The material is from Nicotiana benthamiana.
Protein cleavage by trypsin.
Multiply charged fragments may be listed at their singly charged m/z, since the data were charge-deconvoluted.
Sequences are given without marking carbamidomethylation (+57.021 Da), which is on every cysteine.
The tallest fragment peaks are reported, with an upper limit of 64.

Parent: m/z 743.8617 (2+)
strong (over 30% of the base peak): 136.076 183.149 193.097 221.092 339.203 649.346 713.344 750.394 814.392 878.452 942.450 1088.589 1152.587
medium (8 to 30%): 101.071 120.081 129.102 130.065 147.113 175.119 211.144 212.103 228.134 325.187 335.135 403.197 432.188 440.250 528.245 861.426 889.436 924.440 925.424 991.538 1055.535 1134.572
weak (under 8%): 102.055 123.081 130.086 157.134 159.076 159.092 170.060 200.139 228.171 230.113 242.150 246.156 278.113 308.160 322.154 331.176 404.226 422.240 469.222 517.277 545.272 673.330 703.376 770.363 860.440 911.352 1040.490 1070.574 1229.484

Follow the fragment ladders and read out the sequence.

A precursor at m/z 743.8617 with charge 2+ means a neutral mass of 1485.709 Da.

y series (read from the C-terminus; start 19.018, water plus a proton):
y1 175.119: +156.101 = R
y2 322.154: +147.035 = M(+15.99)
y3 469.222: +147.068 = F
y5 713.344: +244.122 = a gap, perhaps F + P, or L/I + M
y6 814.392: +101.048 = T
y7 942.450: +128.058 = Q
y8 1055.535: +113.085 = L/I
y9 1152.587: +97.052 = P
From the final y ion to the full peptide (MH+): 334.13 = residues left unassigned

Start at 1.007 (a proton) and follow the b series from the N-terminus:
b2 221.092: +220.085 = a gap, perhaps G + Y
b3 335.135: +114.043 = N
b4 432.188: +97.053 = P
b5 545.272: +113.084 = L/I
b6 673.330: +128.058 = Q

Result: [220.085 Da]NPLQT[244.122 Da]FM(ox)R, incomplete where a mass is shown. Each L may be isoleucine.

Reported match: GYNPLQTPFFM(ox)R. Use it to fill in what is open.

Gap 220.085 -> GY (220.085)
Gap 244.122 -> PF (244.121)
The whole peptide comes to 1485.707 Da, against 1485.709 measured.

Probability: 99%
Identified fragments: [(101.071, "immonium Q"), (120.081, "immonium F"), (136.076, "immonium Y"), (175.119, "y1"), (183.149, "PL-CO internal"), (193.097, "a2"), (211.144, "PL internal"), (212.103, "NP internal"), (221.092, "b2"), (230.113, "QT internal"), (242.150, "LQ internal"), (278.113, "YN internal"), (322.154, "y2"), (325.187, "NPL internal"), (335.135, "b3"), (339.203, "PLQ internal"), (432.188, "b4"), (440.250, "PLQT internal"), (469.222, "y3"), (517.277, "a5"), (528.245, "b5-NH3"), (545.272, "b5"), (649.346, "y5-CH4SO"), (673.330, "b6"), (713.344, "y5"), (750.394, "y6-CH4SO"), (814.392, "y6"), (878.452, "y7-CH4SO"), (924.440, "y7-H2O"), (925.424, "y7-NH3"), (942.450, "y7"), (991.538, "y8-CH4SO"), (1055.535, "y8"), (1088.589, "y9-CH4SO"), (1134.572, "y9-H2O"), (1152.587, "y9")]